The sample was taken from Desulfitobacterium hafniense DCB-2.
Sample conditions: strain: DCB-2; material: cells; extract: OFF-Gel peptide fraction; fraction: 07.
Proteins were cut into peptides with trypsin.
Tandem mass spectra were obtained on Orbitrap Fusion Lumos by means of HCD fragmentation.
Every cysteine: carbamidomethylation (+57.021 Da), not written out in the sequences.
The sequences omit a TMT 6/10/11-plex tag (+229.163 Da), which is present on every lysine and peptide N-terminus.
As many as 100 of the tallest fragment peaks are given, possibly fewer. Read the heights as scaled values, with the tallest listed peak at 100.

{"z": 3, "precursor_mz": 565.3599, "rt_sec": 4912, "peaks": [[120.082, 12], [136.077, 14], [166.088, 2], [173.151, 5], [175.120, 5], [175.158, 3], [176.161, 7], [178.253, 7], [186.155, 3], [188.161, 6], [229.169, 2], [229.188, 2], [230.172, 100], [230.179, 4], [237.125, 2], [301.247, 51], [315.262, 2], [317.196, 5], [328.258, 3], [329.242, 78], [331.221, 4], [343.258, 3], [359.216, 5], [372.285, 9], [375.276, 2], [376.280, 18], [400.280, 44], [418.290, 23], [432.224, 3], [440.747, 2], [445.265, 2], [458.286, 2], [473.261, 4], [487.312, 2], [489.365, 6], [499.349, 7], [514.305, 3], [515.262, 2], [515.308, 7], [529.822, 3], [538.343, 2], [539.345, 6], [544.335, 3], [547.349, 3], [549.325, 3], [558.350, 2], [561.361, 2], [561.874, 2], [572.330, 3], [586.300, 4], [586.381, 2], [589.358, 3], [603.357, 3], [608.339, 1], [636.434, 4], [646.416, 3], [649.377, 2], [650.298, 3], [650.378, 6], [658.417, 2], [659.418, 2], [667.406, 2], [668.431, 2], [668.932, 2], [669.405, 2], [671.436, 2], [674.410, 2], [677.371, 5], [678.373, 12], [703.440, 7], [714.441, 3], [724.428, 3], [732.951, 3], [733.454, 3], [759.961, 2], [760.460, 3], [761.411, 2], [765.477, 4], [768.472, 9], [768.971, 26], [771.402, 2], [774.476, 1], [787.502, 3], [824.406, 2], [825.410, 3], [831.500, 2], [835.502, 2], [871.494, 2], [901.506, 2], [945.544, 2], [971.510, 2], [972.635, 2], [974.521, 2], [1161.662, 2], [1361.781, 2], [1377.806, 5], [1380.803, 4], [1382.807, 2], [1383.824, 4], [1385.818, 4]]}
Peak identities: [(376.280, "y1"), (489.365, "y2"), (636.434, "y3"), (765.477, "y4"), (561.874, "y5²⁺"), (668.431, "y7²⁺"), (359.216, "b1"), (473.261, "b2"), (572.330, "b3"), (529.822, "b5²⁺"), (603.357, "b6²⁺"), (331.221, "a1"), (445.265, "a2"), (544.335, "a3"), (120.082, "immonium F"), (230.172, "tag ion"), (668.932, "y7²⁺ isotope")]
Likeliest peptide: ENVKEFLK
Assignment confidence: 0.90
PTMs: only the fixed ones
Chemical formula: C70[13C]12H135N14[15N]3O20
Calculated mass: 1693.0383 Da
Mass error: +11.5 ppm
Matched intensity: 26%
Bond coverage: 7 of 7
Protein's organism: Desulfitobacterium hafniense
Observed mass: 1693.058 Da
Order not fixed by the main ion series: none
Further peaks fit a co-eluting peptide: EVGYM[+15.9949]FGQYK (3+, m/z 565.97): b2 458.286, b3 515.308, y2 539.345, y3 667.406, b4 678.373, y4 724.428, b5 825.410, y5 871.494